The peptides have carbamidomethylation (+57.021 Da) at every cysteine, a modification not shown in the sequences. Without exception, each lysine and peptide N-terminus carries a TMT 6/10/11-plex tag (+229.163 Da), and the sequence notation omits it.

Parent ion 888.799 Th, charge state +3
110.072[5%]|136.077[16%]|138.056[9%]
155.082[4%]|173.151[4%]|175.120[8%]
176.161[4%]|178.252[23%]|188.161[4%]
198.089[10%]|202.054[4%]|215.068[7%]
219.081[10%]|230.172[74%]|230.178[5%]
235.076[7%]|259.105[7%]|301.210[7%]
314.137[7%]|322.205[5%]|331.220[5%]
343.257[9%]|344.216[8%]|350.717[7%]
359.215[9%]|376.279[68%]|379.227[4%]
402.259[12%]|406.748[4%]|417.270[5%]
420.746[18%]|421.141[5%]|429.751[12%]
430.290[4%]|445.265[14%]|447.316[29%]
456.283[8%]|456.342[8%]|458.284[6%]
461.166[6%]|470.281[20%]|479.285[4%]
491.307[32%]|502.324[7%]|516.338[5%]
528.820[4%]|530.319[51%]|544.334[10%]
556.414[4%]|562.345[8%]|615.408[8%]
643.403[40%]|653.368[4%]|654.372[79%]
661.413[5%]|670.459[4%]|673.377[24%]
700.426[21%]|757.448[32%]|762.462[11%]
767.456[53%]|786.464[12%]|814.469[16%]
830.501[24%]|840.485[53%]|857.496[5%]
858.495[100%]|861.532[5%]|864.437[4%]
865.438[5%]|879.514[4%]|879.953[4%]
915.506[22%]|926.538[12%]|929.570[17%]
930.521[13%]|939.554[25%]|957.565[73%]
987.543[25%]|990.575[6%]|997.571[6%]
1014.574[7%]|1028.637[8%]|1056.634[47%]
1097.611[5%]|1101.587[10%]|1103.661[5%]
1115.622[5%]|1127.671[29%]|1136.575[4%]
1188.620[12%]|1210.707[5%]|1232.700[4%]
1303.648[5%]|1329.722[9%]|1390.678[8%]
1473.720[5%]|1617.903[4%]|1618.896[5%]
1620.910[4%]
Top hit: ATQLGGTVVAM[Oxidation]SDSNGYIYDK
Confidence: firm
Next best: -
Modifications: oxidation on M11
Calculated mass: 2663.3518 Da
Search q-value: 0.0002
Taxon: Desulfitobacterium hafniense
Residues whose order the peaks leave open: none
Fragment assignments:
mz,ion
858.495,b7
654.372,y3
230.172,whole tag
957.565,b8
376.279,y1
767.456,y4
840.485,b7-H2O
530.319,b3
1056.634,b9
643.403,b4
757.448,b6
491.307,y2
1127.671,b10
987.543,y6
939.554,b8-H2O
830.501,a7
700.426,b5
929.570,a8
136.077,immonium Y
930.521,y5
402.259,b2
1188.620,y8
1101.587,y7
219.081,int AM[Oxidation]
1390.678,y10
1028.637,a9
615.408,a4
301.210,b1
235.076,int M[Oxidation]S
259.105,int SNG
502.324,a3
1210.707,b11-CH4SO
1473.720,y11-CH4SO
421.141,int AM[Oxidation]SD
1303.648,y9
Probable co-eluting peptide: NTVELEVTVDAK, charge 2, m/z 888.52; its peaks: b2 445.265, y2 447.316, b3 544.334, y3 562.345, y4 661.413, b4 673.377, y5 762.462, b5 786.464, y6 861.532, b6 915.506, y7 990.575, b7 1014.574, y8 1103.661, b8 1115.622, y9 1232.700, b10 1329.722

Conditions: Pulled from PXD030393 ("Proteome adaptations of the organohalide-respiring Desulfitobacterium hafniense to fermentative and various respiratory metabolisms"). The biological material was derived from Desulfitobacterium hafniense DCB-2. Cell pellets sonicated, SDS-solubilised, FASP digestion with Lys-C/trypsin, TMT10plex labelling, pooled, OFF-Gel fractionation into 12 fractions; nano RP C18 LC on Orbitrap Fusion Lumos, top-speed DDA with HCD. Recorded for this sample: strain: DCB-2; material: cells; extract: OFF-Gel peptide fraction; fraction: 01. Peptides were produced with trypsin as the protease. How were the spectra acquired? On Orbitrap Fusion Lumos, using HCD.